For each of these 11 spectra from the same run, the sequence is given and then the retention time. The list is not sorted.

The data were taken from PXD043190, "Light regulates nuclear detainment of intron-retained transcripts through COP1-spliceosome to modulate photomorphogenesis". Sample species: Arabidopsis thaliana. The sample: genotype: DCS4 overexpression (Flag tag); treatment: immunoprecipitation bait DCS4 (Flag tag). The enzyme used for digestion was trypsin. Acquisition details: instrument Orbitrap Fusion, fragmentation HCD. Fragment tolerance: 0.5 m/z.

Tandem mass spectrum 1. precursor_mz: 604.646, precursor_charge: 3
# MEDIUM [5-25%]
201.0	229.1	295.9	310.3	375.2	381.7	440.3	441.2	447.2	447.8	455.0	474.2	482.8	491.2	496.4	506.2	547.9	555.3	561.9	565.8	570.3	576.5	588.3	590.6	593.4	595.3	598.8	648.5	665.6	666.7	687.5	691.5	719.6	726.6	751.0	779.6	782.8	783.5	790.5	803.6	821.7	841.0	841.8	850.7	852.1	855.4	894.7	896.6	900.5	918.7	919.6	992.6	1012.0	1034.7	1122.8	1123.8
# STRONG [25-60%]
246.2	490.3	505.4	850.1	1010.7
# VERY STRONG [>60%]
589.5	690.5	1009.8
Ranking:
- LGIRPQNDDLTVDEAR	very strong
What each peak is:
  246.2 y2
  375.2 y3
  490.3 y4
  589.5 y5
  690.5 y6
  803.6 y7
  918.7 y8
  821.7 y14^2
  850.1 y15^2
  440.3 b4
  665.6 b6
  779.6 b7
  894.7 b8
  447.8 b8^2
  1009.8 b9
  505.4 b9^2
  1122.8 b10
  719.6 b13^2
  229.1 y2-17
  648.5 b6-17
  496.4 b9-18^2
  491.2 y4 M+1
  590.6 y5 M+1
  691.5 y6 M+1
  1010.7 b9 M+1
  1123.8 b10 M+1
Elution time: 39.3 minutes

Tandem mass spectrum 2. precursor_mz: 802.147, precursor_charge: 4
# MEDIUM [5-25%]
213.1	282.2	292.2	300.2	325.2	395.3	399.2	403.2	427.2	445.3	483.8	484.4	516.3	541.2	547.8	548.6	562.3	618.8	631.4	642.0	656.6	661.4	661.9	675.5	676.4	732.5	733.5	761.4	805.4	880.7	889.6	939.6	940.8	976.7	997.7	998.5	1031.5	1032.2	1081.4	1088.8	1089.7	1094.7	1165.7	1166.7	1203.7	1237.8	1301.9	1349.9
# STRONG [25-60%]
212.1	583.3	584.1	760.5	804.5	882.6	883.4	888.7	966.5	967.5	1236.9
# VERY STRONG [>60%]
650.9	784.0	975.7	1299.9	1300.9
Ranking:
- NHFYLGAYQAAINNSEIPNLSQEDIVER	very strong
What each peak is:
  403.2 y3
  516.3 y4
  631.4 y5
  760.5 y6
  888.7 y7
  975.7 y8
  1088.8 y9
  1299.9 y11
  1031.5 y27^3
  399.2 b3
  562.3 b4
  675.5 b5
  732.5 b6
  966.5 b8
  483.8 b8^2
  1094.7 b9
  1165.7 b10
  583.3 b10^2
  1236.9 b11
  1349.9 b12
  676.4 b5 M+1
  733.5 b6 M+1
  889.6 y7 M+1
  976.7 y8 M+1
  1089.7 y9 M+1
  1166.7 b10 M+1
  1300.9 y11 M+1
Elution time: 63.1 minutes

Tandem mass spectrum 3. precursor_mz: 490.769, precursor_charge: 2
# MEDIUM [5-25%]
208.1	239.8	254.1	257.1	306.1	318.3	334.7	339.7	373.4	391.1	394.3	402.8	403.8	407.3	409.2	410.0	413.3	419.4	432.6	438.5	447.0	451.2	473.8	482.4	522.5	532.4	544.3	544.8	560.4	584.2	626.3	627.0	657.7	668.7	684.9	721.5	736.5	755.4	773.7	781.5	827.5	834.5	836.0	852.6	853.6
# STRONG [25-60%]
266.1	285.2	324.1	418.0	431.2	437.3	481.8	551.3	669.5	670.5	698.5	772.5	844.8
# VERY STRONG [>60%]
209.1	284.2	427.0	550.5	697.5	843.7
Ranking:
- HADIIFHK	very strong
What each peak is:
  284.2 y2
  431.2 y3
  544.3 y4
  657.7 y5
  772.5 y6
  843.7 y7
  209.1 b2
  324.1 b3
  437.3 b4
  550.5 b5
  697.5 b6
  834.5 b7
  418.0 b7^2
  266.1 y2-18
  306.1 b3-18
  532.4 b5-18
  413.3 y3-18 or y7-18^2
  481.8 parent-18^2
  438.5 b4 M+1
  551.3 b5 M+1
  698.5 b6 M+1
  773.7 y6 M+1
  844.8 y7 M+1
Elution time: 27.1 minutes

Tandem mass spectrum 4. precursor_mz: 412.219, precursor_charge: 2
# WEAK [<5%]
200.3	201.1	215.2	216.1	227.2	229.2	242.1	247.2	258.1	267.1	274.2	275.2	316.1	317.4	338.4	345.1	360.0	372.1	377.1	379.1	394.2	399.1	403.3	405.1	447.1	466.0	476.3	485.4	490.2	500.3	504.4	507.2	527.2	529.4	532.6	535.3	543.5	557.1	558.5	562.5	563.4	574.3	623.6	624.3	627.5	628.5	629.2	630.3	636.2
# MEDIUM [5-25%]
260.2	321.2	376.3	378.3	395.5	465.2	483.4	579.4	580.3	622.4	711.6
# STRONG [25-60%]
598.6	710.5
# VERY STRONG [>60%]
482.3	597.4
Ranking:
- IIDSGYR	very strong
What each peak is:
  338.4 y2
  395.5 y3
  482.3 y4
  597.4 y5
  710.5 y6
  227.2 b2
  579.4 y5-18
  580.3 y5-17
  483.4 y4 M+1
  598.6 y5 M+1
  711.6 y6 M+1
Elution time: 27.1 minutes

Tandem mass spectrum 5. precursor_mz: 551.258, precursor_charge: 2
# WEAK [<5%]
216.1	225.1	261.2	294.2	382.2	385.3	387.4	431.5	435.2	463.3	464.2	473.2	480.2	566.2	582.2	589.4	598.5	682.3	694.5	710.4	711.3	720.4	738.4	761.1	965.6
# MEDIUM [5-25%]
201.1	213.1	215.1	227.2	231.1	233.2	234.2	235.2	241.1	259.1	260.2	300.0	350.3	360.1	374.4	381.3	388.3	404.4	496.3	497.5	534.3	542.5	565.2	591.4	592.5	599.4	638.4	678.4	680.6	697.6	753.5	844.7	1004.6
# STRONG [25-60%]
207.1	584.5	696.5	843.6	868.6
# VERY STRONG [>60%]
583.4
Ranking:
- EEFISDFSK	very strong
What each peak is:
  381.3 y3
  496.3 y4
  583.4 y5
  696.5 y6
  843.6 y7
  259.1 b2
  868.6 b7
  678.4 y6-18
  241.1 b2-18
  388.3 b3-18
  231.1 a2
  542.5 parent-18^2
  382.2 y3 M+1
  584.5 y5 M+1
  697.6 y6 M+1
  844.7 y7 M+1
Elution time: 46.2 minutes

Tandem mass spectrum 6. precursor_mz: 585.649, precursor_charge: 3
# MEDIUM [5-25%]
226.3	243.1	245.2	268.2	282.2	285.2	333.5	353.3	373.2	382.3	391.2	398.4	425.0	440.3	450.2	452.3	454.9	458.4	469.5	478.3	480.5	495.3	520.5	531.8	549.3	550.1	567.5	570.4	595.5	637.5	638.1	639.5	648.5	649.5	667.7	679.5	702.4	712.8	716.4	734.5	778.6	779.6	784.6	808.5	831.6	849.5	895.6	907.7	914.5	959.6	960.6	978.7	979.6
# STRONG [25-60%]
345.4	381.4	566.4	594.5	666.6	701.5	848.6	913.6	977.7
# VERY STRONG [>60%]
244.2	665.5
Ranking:
- VPAIVNALEM[+15.9949]NELTPK	very strong
What each peak is:
  244.2 y2
  345.4 y3
  458.4 y4
  701.5 y6
  848.6 y7
  425.0 y7^2
  977.7 y8
  268.2 b3
  381.4 b4
  480.5 b5
  594.5 b6
  665.5 b7
  778.6 b8
  907.7 b9
  649.5 b12^2
  226.3 y2-18
  570.4 y5-17
  831.6 y7-17
  959.6 y8-18
  648.5 b7-17
  566.4 a6
  637.5 a7
  382.3 b4 M+1
  595.5 b6 M+1
  666.6 b7 M+1
  702.4 y6 M+1
  779.6 b8 M+1
  849.5 y7 M+1
  978.7 y8 M+1
Elution time: 62.5 minutes

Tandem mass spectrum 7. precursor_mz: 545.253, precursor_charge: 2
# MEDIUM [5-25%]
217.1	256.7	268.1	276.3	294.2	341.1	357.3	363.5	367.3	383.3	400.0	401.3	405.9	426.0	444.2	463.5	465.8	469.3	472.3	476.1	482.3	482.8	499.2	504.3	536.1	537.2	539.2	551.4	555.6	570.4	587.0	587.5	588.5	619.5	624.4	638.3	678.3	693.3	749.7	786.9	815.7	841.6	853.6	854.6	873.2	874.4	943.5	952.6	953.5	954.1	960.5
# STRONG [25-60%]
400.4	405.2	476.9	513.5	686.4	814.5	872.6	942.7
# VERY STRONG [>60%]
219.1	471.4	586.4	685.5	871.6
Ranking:
- M[+15.9949]AGEVDAPGAR	very strong
What each peak is:
  400.4 y4
  471.4 y5
  586.4 y6
  685.5 y7
  814.5 y8
  871.6 y9
  942.7 y10
  219.1 b2
  276.3 b3
  405.2 b4
  504.3 b5
  619.5 b6
  383.3 y4-17
  853.6 y9-18
  537.2 parent-17^2
  472.3 y5 M+1
  686.4 y7 M+1
  815.7 y8 M+1
  872.6 y9 M+1
  943.5 y10 M+1
Elution time: 24.0 minutes

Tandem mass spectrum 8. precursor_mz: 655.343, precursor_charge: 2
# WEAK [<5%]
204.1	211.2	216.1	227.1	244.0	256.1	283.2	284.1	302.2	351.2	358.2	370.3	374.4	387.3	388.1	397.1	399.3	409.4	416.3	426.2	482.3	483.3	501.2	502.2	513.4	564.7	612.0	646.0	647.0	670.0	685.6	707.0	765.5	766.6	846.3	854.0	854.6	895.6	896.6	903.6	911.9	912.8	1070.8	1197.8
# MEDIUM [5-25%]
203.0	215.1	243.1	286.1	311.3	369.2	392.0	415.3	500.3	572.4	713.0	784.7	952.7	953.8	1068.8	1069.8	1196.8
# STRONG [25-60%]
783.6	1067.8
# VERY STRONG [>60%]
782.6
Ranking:
- LEDGLPIYAYR	very strong
What each peak is:
  409.4 y3
  572.4 y4
  685.6 y5
  782.6 y6
  895.6 y7
  952.7 y8
  1067.8 y9
  1196.8 y10
  243.1 b2
  358.2 b3
  415.3 b4
  765.5 y6-17
  215.1 a2
  387.3 a4
  500.3 a5
  416.3 b4 M+1
  783.6 y6 M+1
  953.8 y8 M+1
  1068.8 y9 M+1
  1197.8 y10 M+1
Elution time: 53.8 minutes

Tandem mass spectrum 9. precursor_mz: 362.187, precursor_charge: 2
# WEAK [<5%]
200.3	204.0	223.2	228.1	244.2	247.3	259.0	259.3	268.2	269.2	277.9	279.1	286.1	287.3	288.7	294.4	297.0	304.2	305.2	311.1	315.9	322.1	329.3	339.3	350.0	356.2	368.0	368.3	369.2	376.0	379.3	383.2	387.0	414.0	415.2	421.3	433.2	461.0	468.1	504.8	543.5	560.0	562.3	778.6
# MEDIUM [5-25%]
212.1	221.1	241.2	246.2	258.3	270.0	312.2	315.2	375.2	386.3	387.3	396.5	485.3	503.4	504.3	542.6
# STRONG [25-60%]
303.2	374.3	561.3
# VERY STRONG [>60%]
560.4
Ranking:
- YGEAGVK	very strong
What each peak is:
  246.2 y2
  303.2 y3
  374.3 y4
  503.4 y5
  560.4 y6
  221.1 b2
  228.1 y2-18
  286.1 y3-17
  485.3 y5-18
  375.2 y4 M+1
  561.3 y6 M+1
Elution time: 20.6 minutes

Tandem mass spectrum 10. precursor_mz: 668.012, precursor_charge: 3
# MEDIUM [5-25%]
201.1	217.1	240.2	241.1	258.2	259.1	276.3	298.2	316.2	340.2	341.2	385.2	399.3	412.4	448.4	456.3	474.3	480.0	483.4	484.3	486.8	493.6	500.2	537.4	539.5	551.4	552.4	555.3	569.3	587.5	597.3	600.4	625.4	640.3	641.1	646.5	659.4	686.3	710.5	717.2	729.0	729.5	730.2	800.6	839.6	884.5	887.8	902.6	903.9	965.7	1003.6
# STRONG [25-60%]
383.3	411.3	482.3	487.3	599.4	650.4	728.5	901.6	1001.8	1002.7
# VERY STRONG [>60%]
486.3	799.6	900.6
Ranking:
- EEGLASVTDVTTAELPLEK	very strong
What each peak is:
  276.3 y2
  486.3 y4
  599.4 y5
  728.5 y6
  799.6 y7
  900.6 y8
  1001.8 y9
  316.2 b3
  587.5 b6
  258.2 y2-18
  710.5 y6-18
  411.3 b4-18
  482.3 b5-18
  569.3 b6-18
  884.5 b9-18
  412.4 b4-18 M+1
  483.4 b5-18 M+1
  800.6 y7 M+1
  901.6 y8 M+1
  1002.7 y9 M+1
Elution time: 61.8 minutes

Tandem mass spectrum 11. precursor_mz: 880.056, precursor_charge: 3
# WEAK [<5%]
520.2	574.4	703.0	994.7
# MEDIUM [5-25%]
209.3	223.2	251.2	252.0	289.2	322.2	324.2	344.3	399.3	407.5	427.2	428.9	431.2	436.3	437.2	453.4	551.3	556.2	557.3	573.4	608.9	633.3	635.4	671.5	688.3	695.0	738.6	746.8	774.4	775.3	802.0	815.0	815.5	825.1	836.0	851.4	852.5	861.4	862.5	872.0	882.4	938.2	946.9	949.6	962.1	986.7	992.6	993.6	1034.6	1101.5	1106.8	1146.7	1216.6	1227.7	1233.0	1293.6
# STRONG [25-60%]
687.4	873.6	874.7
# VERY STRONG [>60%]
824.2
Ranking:
- [-17.0265]-QSDIEDAHLPGFEDDLWNHFNR	very strong
What each peak is:
  289.2 y2
  436.3 y3
  573.4 y4
  687.4 y5
  344.3 y5^2
  873.6 y6
  986.7 y7
  1101.5 y8
  551.3 y8^2
  1216.6 y9
  608.9 y9^2
  746.8 y11^2
  775.3 y12^2
  824.2 y13^2
  633.3 y15^3
  1106.8 y18^2
  427.2 b4
  556.2 b5
  671.5 b6
  992.6 b9
  1146.7 b11
  1293.6 b12
  815.0 y13-18^2
  861.4 b8-18
  703.0 b13-18^2
  399.3 a4
  851.4 a8
  574.4 y4 M+1
  688.3 y5 M+1
  862.5 b8-18 M+1
  993.6 b9 M+1
Elution time: 66.7 minutes